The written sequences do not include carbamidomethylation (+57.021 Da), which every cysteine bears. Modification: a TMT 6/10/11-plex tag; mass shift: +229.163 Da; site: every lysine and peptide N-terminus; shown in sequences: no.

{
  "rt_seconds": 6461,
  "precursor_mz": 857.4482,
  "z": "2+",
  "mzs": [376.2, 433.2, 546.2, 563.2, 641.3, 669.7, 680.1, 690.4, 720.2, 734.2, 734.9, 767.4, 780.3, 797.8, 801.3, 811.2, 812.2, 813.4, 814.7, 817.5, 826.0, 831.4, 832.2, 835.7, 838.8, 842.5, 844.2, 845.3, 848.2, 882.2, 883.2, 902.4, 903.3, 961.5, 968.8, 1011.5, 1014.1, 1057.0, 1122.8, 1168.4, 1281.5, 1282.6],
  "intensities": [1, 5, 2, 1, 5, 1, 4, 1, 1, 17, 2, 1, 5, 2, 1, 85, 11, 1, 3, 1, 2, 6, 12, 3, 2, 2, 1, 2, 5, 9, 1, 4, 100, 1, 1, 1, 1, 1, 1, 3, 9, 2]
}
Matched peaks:
433.2 → y3 +WDL
546.2 → y4 +L
811.2 → y7 +PPA
882.2 → y8 +A
832.2 → b6
903.3 → b7 +A
1168.4 → b10 +PPA
1281.5 → b11 +L
848.2 → parent-18^2
812.2 → y7 iso1
883.2 → y8 iso1
1282.6 → b11 iso1
Interpretation: ESDTGLAPPALWDL, probability 0.80; other, probability 0.20
Measured neutral mass: 1712.882 Da

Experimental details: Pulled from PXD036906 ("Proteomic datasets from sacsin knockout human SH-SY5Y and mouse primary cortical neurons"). Taxonomy: Mus musculus. Proteins were digested with trypsin. Spectra were acquired by CID fragmentation. The fragment scans are low resolution (about ±0.5 m/z).